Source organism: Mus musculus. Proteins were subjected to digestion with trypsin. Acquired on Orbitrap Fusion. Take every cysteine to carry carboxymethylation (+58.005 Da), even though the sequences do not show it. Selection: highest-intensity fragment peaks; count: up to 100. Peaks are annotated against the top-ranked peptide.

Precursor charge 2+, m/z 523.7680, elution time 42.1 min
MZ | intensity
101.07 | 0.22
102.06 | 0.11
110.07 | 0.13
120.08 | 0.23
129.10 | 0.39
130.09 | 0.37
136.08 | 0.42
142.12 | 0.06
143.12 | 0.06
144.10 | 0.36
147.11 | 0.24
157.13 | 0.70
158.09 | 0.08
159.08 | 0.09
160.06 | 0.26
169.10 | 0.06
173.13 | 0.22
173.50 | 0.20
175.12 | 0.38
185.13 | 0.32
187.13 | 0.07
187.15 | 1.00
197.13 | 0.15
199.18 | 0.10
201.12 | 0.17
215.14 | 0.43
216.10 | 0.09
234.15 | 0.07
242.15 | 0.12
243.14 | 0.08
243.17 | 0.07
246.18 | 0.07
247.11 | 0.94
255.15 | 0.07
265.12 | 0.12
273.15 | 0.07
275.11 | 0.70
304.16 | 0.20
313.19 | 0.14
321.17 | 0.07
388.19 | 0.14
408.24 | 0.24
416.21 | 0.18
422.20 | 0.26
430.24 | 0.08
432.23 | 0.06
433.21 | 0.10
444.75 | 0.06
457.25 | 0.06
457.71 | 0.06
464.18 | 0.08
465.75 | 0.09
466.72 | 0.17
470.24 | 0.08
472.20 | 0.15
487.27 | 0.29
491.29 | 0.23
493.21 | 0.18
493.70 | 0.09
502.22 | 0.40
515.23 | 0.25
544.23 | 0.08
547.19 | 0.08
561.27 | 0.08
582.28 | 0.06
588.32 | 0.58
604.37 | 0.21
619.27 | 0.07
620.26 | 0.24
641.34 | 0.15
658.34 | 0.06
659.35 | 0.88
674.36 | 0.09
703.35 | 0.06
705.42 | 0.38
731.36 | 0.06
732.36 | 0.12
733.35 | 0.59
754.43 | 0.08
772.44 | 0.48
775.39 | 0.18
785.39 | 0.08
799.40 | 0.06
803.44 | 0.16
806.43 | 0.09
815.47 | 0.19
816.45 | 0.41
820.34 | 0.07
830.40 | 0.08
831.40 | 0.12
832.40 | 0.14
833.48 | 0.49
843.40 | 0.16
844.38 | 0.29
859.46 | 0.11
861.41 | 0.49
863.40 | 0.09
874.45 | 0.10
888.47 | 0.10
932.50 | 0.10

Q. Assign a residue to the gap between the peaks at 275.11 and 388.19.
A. That is a gap of 113.08, so it matches leucine or isoleucine (L/I) (residue mass 113.08).

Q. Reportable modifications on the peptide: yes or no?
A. Negative.

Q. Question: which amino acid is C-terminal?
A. R (arginine).

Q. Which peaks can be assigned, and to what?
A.
175.12: y1 +R
430.24: y4 +GTP
487.27: y5 +G
588.32: y6 +T
659.35: y7 +A
772.44: y8 +I
275.11: b2 +CL
388.19: b3 +I
158.09: y1-NH3
255.15: y2-NH3
470.24: y5-NH3
641.34: y7-H2O
321.17: y7-H2O 2+
754.43: y8-H2O
247.11: a2
216.10: int. TGG

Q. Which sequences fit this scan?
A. CLIATGGTPR
Certainty: 0.99
Competing matches: n/a
Apparently also in the isolation window: TIQTLGSLSK, charge 2, m/z 524.31; its peaks: y1 147.11, b2 215.14, y2 234.15, y5 491.29, y6 604.37, y7 705.42, y8 833.48